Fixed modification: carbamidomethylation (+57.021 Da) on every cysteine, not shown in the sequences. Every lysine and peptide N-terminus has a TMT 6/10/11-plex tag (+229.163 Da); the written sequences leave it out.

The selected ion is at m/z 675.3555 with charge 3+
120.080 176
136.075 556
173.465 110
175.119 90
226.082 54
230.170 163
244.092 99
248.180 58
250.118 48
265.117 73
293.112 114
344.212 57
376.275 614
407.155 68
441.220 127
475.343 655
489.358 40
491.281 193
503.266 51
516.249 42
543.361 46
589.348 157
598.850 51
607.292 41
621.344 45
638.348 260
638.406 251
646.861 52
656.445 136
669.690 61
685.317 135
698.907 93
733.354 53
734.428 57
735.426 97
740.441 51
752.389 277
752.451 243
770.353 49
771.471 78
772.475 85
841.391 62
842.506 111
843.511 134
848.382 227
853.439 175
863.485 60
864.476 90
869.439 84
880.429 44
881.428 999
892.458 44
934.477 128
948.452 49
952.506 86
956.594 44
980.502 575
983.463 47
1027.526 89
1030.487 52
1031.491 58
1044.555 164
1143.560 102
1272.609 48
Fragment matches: 376.275 = y1 +K | 475.343 = y2 +V | 638.406 = y3 +Y | 752.451 = y4 +N | 1044.555 = y6 +YE | 344.212 = b1 +N | 491.281 = b2 +F | 638.348 = b3 +F | 752.389 = b4 +N | 881.428 = b5 +E | 980.502 = b6 +V | 1143.560 = b7 +Y | 1272.609 = b8 +E | 735.426 = y4-17 | 863.485 = y5-18 | 1027.526 = y6-17 | 853.439 = a5 | 952.506 = a6 | 226.082 = internal NE-18 | 244.092 = internal NE | 265.117 = internal YE-28 | 293.112 = internal YE | 407.155 = internal YEN | 120.080 = F immonium | 136.075 = Y immonium | 230.170 = cleaved tag
Shortlist:
1. NFFNEVYENYVK: 0.99
Modifications: only the fixed ones; Theoretical neutral mass: 2023.0457 Da; Share of listed intensity explained: 68%; Bond coverage: 11 of 11; Protein match: Uncharacterized protein (CTHT_0022640, G0S4F6); Location: 71-82

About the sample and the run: organism=Thermochaetoides thermophila. Experimental condition: strain: CGMCC 3.17990; material: mycelium; medium: CCM medium; time: 3 days growth; temperature: 30, 50 and 55 °C mixed in one TMT set; fraction: 8. Protein digestion was performed with trypsin. Fragmentation: HCD; instrument: Q Exactive Plus.